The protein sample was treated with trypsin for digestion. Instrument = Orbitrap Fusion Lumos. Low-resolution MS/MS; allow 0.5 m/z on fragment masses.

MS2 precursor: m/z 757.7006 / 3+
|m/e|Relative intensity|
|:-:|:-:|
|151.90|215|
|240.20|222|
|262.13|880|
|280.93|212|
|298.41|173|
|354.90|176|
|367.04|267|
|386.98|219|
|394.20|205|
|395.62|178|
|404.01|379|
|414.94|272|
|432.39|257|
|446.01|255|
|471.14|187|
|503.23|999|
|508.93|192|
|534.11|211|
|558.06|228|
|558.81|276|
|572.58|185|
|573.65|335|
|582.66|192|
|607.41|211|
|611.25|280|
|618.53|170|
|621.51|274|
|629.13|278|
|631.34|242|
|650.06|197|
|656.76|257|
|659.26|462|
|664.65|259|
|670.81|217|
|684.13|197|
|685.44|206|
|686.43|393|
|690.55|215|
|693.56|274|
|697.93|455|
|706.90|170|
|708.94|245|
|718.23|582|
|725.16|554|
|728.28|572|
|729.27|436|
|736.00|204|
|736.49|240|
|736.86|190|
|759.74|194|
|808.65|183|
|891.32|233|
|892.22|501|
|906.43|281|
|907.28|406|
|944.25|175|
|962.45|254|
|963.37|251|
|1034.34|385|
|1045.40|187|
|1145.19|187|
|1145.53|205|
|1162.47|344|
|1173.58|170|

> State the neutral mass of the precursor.
Mass (neutral) 2270.080 Da, computed as (m/z − 1.00728) × 3.

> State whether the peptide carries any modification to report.
Yes, this peptide carries oxidation on M11 and oxidation on M14.

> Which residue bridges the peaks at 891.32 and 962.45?
Here the gap is 71.13, a match for alanine (A) with its residue mass of 71.04.

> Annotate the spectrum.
{"262.13": "y2", "503.23": "y4", "611.25": "b7-H2O", "629.13": "b7", "631.34": "y5", "728.28": "b8", "891.32": "b9", "906.43": "y7", "962.45": "b10", "1034.34": "y8", "1145.53": "y9-NH3", "1162.47": "y9"}

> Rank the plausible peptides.
1. AGDKGSLVYAM(+15.99)QQM(+15.99)QQQLSR, probability 99%